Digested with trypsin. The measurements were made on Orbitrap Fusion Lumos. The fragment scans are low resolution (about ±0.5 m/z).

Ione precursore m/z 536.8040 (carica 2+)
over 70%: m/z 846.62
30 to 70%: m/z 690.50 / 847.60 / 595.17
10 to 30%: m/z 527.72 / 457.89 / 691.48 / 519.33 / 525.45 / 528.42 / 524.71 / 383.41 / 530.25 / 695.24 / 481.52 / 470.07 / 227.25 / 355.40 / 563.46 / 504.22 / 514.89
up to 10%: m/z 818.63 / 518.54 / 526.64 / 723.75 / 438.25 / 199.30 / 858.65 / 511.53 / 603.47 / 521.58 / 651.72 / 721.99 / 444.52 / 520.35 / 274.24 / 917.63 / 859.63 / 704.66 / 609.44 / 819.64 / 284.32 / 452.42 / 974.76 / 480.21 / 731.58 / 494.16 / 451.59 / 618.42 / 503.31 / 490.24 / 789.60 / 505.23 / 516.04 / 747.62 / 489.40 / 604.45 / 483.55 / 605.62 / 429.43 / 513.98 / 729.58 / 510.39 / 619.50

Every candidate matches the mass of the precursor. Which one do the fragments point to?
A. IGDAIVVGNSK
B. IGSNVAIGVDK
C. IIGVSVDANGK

It's C: IIGVSVDANGK. The counts of b and y ions that match are 5 for A, 2 for B and 10 for C.

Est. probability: 99%
Peak annotations: 199.30 = a2 | 227.25 = b2 | 284.32 = b3 | 355.40 = a4 | 383.41 = b4 | 452.42 = b5-H2O | 504.22 = y5 | 505.23 = y5 M+1 | 527.72 = parent-H2O 2+ | 603.47 = y6 | 604.45 = y6 M+1 | 690.50 = y7 | 691.48 = y7 M+1 | 789.60 = y8 | 846.62 = y9 | 847.60 = y9 M+1